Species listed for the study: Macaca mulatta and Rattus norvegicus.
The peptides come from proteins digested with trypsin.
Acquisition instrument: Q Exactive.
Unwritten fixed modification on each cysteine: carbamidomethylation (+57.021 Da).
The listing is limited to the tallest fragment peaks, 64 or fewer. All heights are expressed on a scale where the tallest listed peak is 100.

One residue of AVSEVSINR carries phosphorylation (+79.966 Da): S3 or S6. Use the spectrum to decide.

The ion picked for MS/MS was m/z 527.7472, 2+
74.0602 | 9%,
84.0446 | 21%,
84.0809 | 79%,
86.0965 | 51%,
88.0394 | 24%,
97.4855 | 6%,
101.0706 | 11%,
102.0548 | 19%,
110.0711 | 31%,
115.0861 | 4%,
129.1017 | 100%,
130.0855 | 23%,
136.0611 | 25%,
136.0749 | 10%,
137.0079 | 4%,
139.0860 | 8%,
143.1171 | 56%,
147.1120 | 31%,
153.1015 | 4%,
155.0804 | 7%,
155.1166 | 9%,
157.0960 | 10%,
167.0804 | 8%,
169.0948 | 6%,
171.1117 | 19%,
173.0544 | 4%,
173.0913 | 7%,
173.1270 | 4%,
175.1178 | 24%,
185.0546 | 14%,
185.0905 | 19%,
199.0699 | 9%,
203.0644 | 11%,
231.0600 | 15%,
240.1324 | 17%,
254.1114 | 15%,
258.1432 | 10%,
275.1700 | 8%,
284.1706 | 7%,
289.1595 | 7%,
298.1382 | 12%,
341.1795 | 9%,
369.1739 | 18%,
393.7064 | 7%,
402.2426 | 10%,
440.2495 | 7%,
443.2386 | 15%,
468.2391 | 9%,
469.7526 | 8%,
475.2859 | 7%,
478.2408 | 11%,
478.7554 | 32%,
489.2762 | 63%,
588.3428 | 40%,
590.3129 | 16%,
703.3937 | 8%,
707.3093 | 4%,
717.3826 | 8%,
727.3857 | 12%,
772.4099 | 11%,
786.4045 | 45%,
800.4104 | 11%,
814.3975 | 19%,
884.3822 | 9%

The observation of y4 at 489.2762, y5 at 588.3428 and y6 at 717.3826 is consistent with S3 and inconsistent with S6. It is on S3, making the peptide AVS[Phospho]EVSINR.

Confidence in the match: fairly high
Peak identities:
84.0446: imm. E-H2O
86.0965: imm. L/I
102.0548: imm. E
143.1171: a2
153.1015: b2-H2O
171.1117: b2
175.1178: y1
240.1324: b3-H3PO4
289.1595: y2
369.1739: b4-H3PO4
393.7064: y7-H3PO4++
402.2426: y3
443.2386: y8-H3PO4++
468.2391: b5-H3PO4
478.7554: p-H3PO4++
489.2762: y4
588.3428: y5
717.3826: y6
786.4045: y7-H3PO4
884.3822: y7